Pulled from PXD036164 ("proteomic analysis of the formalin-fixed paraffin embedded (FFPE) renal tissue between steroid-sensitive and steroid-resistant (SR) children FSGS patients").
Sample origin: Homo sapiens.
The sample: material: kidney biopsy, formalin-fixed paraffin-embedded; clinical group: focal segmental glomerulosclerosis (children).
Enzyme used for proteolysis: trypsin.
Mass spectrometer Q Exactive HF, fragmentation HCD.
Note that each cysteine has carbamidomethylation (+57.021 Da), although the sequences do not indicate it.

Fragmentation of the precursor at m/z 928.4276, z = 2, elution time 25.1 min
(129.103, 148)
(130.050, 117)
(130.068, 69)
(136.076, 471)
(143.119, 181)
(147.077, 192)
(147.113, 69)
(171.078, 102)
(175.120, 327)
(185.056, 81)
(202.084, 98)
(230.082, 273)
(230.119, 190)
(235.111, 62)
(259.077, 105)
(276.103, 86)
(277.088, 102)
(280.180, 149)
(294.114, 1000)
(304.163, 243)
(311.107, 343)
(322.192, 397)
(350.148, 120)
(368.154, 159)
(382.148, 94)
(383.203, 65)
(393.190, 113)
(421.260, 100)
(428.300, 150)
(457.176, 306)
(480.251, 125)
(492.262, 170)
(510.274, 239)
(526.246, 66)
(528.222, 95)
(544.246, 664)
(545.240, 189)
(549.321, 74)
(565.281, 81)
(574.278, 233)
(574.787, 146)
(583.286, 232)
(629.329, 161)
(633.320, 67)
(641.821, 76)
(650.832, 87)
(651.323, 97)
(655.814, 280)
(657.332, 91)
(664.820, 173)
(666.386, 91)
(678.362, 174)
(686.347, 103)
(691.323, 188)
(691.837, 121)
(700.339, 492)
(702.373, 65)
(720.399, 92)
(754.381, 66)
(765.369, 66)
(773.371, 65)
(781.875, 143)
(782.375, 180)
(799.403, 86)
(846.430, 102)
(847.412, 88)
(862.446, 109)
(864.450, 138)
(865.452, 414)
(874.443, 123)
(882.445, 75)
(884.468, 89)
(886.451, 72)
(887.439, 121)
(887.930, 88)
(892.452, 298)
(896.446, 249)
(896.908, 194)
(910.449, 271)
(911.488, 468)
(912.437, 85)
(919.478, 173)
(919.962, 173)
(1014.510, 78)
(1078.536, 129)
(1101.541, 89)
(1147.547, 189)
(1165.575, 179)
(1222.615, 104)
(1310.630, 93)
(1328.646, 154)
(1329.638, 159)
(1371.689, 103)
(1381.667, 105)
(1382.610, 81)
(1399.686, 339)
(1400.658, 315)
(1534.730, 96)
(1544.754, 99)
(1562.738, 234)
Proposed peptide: ETHK(+14.02)PLGDWSYAYM(+15.99)Q
Confidence in the match: 90%
Formula: C84H118N20O26S
Monoisotopic mass: 1854.8247 Da
Matched intensity: 44%
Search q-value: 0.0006
Protein match: Delta-1-pyrroline-5-carboxylate dehydrogenase, mitochondrial (ALDH4A1, P30038)
Residues: 549-563
Taxon: Homo sapiens
Residues the ladder does not order: E1-H3, P5-L6, G7-D8
Assignments: 130.050: y1-17, 136.076: immonium Y, 147.077: y1, 276.103: y2-18, 277.088: y2-17, 294.114: y2, 350.148: b3-18, 368.154: b3, 382.148: int AYM(+15.99), 457.176: y3, 492.262: b4-18, 510.274: b4, 528.222: y4, 574.278: b10-18(2+), 583.286: b10(2+), 655.814: b11-18(2+), 664.820: b11(2+), 691.323: b12-18(2+), 691.837: b12-17(2+), 700.339: b12(2+), 720.399: b6, 773.371: b13-17(2+), 781.875: b13(2+), 782.375: b13(2+) M+1, 874.443: b8-18, 892.452: b8, 1078.536: b9, 1147.547: b10-18, 1165.575: b10, 1310.630: b11-18, 1328.646: b11, 1329.638: b11 M+1, 1381.667: b12-18, 1382.610: b12-17, 1399.686: b12, 1544.754: b13-18, 1562.738: b13